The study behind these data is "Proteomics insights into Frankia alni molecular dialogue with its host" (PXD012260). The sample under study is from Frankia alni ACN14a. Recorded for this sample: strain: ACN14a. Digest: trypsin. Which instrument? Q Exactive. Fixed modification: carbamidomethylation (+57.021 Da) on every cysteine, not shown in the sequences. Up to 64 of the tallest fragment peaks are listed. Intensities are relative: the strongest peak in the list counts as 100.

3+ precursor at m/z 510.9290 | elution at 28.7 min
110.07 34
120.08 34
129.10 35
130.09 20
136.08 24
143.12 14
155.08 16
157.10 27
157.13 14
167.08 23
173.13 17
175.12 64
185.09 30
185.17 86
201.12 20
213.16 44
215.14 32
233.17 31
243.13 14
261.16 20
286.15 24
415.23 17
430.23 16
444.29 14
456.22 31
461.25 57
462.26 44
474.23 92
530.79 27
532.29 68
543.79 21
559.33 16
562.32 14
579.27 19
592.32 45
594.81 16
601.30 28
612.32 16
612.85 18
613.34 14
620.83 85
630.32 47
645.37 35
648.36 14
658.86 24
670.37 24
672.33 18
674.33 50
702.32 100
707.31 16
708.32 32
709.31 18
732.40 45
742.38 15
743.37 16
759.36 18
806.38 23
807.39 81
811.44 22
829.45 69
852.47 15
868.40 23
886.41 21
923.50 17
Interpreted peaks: 175.12 = y(1) +R, 461.25 = y(5), 532.29 = y(6) +A, 645.37 = y(7) +L, 732.40 = y(8) +S, 829.45 = y(9) +P, 415.23 = y(9)²⁺, 474.23 = b(4), 286.15 = b(5)²⁺ +P, 702.32 = b(6) +M, 886.41 = b(8) +PS, 811.44 = y(9)-H2O, 456.22 = b(4)-H2O, 868.40 = b(8)-H2O, 674.33 = a(6)
Peptide call: RSETPMPSLASAGAR
Probability: 99%
Other candidates: none
Modifications: none | Calculated monoisotopic mass: 1529.7620 Da | Precursor mass error: +2.1 ppm | Backbone bonds with an ion: 8 of 14 | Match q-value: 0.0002 | Residues the ladder does not order: R1-T4, S11-A14